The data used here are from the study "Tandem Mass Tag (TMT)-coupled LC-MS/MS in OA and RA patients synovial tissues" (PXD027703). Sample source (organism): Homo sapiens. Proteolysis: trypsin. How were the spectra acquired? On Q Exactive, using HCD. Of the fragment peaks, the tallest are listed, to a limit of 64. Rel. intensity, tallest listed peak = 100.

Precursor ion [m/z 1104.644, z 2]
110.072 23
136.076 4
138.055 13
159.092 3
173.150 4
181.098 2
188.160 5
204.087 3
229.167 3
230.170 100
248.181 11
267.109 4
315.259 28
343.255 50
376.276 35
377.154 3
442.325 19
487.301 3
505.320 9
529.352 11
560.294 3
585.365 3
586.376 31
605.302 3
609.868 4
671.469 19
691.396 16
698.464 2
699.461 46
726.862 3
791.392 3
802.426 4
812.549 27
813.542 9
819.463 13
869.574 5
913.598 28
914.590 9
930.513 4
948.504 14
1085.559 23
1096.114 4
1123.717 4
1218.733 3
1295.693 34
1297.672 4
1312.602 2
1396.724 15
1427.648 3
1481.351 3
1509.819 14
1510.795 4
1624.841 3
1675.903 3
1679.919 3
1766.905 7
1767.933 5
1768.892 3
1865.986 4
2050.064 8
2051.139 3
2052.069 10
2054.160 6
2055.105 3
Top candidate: [TMT6plex]-IVSGIITPIHEQWEK[TMT6plex]
Confidence: very strong
Lower-ranked matches: none
Calculated mass: 2207.2720 Da
Backbone bonds with an ion: 13 of 14
Source protein: Proteasome inhibitor PI31 subunit (PSMF1, Q92530)
Residues: 134-148
Precursor neutral mass: 2207.273 Da
Order not shown by the fragments: P8-I9
Fragment matches:
Imm-H	110.072
Imm-W	159.092
tag ion	230.170
int. HE	267.109
a1+	315.259
b1+	343.255
y1+	376.276
b2+	442.325
y2-H2O+	487.301
y2+	505.320
b3+	529.352
b4+	586.376
int. PIHEQ	605.302
a5+	671.469
y3+	691.396
b5+	699.461
y4-NH3+	802.426
b6+	812.549
y4+	819.463
b7+	913.598
y5+	948.504
y6+	1085.559
prec-NH3++	1096.114
b9+	1123.717
y8+	1295.693
y9+	1396.724
y10+	1509.819
y12+	1679.919